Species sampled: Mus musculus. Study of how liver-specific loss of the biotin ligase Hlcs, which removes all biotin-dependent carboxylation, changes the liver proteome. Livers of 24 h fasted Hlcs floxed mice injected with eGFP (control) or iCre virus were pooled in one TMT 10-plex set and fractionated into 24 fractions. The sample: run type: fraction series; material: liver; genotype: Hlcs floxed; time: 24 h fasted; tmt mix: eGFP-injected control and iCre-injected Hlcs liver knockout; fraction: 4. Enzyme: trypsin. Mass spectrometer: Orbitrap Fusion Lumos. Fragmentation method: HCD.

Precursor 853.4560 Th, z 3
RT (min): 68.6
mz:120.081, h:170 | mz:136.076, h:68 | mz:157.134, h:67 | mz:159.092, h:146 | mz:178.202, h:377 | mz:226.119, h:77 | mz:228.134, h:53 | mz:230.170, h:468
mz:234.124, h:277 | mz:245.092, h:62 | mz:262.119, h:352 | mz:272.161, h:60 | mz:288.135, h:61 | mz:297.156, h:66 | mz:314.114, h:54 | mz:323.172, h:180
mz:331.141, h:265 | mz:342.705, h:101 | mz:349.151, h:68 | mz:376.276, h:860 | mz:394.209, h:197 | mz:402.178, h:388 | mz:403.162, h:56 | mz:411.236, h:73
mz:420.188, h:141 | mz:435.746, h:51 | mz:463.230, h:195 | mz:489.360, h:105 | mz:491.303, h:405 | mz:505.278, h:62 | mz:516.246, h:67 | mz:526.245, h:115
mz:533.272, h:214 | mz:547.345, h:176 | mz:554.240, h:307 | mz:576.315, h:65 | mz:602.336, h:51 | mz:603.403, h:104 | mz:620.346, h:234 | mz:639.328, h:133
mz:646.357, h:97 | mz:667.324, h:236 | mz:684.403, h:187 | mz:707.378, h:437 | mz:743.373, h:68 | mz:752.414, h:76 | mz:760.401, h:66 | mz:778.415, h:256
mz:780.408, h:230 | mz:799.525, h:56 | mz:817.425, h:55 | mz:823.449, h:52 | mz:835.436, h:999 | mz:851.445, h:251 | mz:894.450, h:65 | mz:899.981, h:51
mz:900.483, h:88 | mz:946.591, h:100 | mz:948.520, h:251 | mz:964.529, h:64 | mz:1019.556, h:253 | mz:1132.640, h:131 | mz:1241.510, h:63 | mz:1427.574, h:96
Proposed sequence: NFSAIINPPQAC[Carbamidomethyl]ILAIGASEDK[TMT6plex]
Assignment confidence: secure
Could also be: none close
Modifications: carbamidomethylation on C12 and a TMT 6/10/11-plex tag on K22 | Bonds covered: 15 of 21 | Protein match: Dihydrolipoyllysine-residue acetyltransferase component of pyruvate dehydrogenase complex, mitochondrial (Dlat, Q8BMF4) | Protein positions: 570-591 | Neutral mass: 2557.346 Da | Order not fixed by the main ion series: N1-F2, P8-I13
Assignments: {"835.436": "y6", "376.276": "y1", "230.170": "cleaved tag", "707.378": "y4", "491.303": "y2", "402.178": "b4-18", "262.119": "b2", "554.240": "internal PPQAC[Carbamidomethyl]", "234.124": "a2", "331.141": "b3-18", "778.415": "y5", "1019.556": "y8", "948.520": "y7", "667.324": "internal PPQAC[Carbamidomethyl]I", "620.346": "y3", "533.272": "b5", "394.209": "internal PPQA", "323.172": "internal PPQ", "120.081": "imm F", "420.188": "b4", "1132.640": "y9", "646.357": "b6", "900.483": "y15^2 iso1", "226.119": "internal PQ", "349.151": "b3", "743.373": "b7-17", "516.246": "b5-17", "760.401": "b7", "297.156": "internal PQA", "245.092": "b2-17", "505.278": "a5", "272.161": "internal SAI", "403.162": "b4-17", "817.425": "y6-18", "228.134": "internal IN", "899.981": "y15^2", "602.336": "y3-18"}